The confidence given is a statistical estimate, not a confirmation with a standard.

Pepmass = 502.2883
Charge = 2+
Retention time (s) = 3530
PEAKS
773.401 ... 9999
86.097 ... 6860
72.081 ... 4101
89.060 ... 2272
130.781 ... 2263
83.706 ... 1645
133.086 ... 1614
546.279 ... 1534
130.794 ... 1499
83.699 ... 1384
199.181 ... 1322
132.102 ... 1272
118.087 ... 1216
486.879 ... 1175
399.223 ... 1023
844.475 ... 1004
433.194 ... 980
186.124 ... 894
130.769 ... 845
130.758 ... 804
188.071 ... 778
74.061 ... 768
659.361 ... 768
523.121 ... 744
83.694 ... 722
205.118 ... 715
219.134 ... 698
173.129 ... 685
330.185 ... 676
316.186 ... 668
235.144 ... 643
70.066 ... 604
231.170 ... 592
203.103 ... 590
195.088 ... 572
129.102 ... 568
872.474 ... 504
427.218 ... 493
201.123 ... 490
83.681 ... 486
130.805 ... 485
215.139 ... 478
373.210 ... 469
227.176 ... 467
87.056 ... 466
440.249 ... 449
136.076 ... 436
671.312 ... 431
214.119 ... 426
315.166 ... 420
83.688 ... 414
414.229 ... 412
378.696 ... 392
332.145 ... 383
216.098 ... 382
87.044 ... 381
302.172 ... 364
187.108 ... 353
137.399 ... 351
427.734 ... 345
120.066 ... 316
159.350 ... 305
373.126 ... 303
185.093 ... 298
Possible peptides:
  GHTHIINVL (very high)
Formula: C45H74N14O12 | Matched intensity: 51%
Fragment matches: imm(V) at 72.081, imm(T) at 74.061, imm(L/I) at 86.097, imm(N) at 87.056, y(1) at 132.102, int. NV-CO at 186.124, b(2) at 195.088, int. II-CO at 199.181, int. NV at 214.119, int. II at 227.176, y(2) at 231.170, b(6)(2+) at 330.185, b(7)-NH3(2+) at 378.696, b(8)-H2O(2+) at 427.734, b(4) at 433.194, b(5) at 546.279, b(6) at 659.361, b(7) at 773.401, a(8) at 844.475, b(8) at 872.474

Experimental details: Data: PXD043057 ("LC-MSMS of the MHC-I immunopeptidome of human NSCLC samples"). The sample was sourced from Homo sapiens. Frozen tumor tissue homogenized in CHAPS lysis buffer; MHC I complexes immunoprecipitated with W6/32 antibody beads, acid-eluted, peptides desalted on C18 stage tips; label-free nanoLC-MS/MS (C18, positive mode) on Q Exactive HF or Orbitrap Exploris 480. Conditions of this sample: material: lung tumor tissue; clinical group: non-small cell lung carcinoma; extract: MHC class I immunoprecipitation (W6/32), eluted peptides. Peptides analyzed as is, no protease digest.